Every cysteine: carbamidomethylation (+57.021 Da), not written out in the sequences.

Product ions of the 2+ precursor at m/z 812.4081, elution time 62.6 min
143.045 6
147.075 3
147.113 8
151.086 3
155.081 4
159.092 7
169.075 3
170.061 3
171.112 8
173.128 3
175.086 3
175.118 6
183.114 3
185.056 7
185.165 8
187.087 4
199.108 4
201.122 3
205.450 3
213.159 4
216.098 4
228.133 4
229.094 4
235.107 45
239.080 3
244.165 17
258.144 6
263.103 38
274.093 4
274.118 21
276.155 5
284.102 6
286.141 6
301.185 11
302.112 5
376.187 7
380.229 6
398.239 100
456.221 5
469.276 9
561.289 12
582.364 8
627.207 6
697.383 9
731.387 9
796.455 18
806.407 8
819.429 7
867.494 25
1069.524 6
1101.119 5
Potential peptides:
  DWGGNNLAVDLAPGPK	firm, 99%
Elemental formula: C72H110N20O23
Precursor error: -2.2 ppm
Explained intensity: 55%
Cleavages seen: 10 of 15
Protein: Glucan synthesis regulatory protein (MMYC01_202468, A0A175VQE2)
Neutral mass: 1622.802 Da
Order taken from the database: D1-W2, G3-L7
Marked peaks:
y1: 147.113
internal-PG: 155.081
imm W: 159.092
internal-AV: 171.112
internal-NL: 228.133
internal-NN: 229.094
y2: 244.165
a2: 274.118
b2-H2O: 284.102
internal-AVD: 286.141
y3: 301.185
b2: 302.112
y4-H2O: 380.229
y4: 398.239
y5: 469.276
y6: 582.364
b6-NH3: 627.207
y7: 697.383
y8: 796.455
y9: 867.494

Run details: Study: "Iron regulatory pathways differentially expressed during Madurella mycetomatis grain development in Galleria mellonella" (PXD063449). The sample was prepared from Madurella mycetomatis. Conditions of this sample: strain: MM55; material: mycelia; treatment: iron limitation; time: 7 days; medium: iron-deplete yeast nitrogen base with glucose and glutamine, pH 6.5; extract: SDS lysate, FASP tryptic digest. Proteolysis: trypsin. The instrument was Q Exactive, and the fragmentation method was HCD.